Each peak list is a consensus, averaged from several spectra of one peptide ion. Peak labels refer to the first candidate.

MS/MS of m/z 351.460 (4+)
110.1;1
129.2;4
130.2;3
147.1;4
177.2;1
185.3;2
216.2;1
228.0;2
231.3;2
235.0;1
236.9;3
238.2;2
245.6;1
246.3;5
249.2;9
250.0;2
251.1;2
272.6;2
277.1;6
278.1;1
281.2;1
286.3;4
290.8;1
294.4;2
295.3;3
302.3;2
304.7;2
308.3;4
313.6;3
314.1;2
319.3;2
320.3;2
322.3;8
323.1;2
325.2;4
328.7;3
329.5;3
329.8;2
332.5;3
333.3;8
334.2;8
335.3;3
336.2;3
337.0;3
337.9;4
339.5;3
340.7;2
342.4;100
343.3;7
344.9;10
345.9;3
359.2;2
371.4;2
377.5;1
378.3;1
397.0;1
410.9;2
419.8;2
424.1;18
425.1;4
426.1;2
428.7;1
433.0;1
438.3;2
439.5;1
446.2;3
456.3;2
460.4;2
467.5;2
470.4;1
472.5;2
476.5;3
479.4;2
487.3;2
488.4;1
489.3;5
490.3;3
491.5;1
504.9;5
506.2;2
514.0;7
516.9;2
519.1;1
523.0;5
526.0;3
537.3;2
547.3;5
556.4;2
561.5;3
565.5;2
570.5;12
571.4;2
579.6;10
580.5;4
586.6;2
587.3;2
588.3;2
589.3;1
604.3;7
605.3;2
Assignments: y1 (147.1), y4 (446.2), y6 (604.3), b11^2 (579.6), y10-18^3 (344.9), b11-18^2 (570.5), a4 (424.1), y6 13C (605.3)
Proposed sequence: SKHVIHPGTSIVK - 0.80 / SKHVIHPGTSLVK - 0.20
Leucine and isoleucine cannot be told apart here.

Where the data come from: Species sampled: Schizosaccharomyces pombe. The technique used to fragment the peptides was CID. MS2 resolution: low (0.5 m/z tolerance).